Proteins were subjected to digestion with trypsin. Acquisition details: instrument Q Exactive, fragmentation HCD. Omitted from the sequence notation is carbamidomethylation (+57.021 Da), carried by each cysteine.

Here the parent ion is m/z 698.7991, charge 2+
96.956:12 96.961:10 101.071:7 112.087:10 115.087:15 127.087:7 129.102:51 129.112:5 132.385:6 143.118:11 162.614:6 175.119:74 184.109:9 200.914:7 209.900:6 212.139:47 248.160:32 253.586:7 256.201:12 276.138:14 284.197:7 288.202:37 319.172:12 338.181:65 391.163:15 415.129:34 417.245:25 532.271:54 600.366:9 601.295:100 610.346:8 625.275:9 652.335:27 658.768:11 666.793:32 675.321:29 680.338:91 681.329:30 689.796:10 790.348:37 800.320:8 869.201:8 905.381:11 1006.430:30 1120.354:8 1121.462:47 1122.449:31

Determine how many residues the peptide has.
It contains 11 residues.

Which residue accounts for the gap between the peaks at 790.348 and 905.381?
Spacing 115.033 -> aspartate (D), residue mass 115.027.

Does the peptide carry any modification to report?
Yes: oxidation on M1 and deamidation on N6.

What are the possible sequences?
M(ox)KDTDN(deam)EEEIR
Est. probability: 99%
Other contenders: none

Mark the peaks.
175.119: y1, 288.202: y2, 417.245: y3, 675.321: y5, 790.348: y6, 905.381: y7, 1006.430: y8, 1121.462: y9, 625.275: y10^2, 276.138: b2, 391.163: b3, 212.139: b2-64, 666.793: parent-64^2, 689.796: parent-18^2, 112.087: imm(R-17), 129.112: imm(R)

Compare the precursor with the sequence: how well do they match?
Error in ppm: +0.9 (calculated m/z 698.7985).

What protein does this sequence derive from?
Calmodulin-like protein 3 (CALML3, P27482), residues 77 to 87.

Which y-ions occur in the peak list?
y1, y2, y3, y5, y6, y7, y8, y9 and y10.

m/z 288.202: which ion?
m/z 288.202 is labelled y2, which refers to the last 2 residues (IR), charge 1+.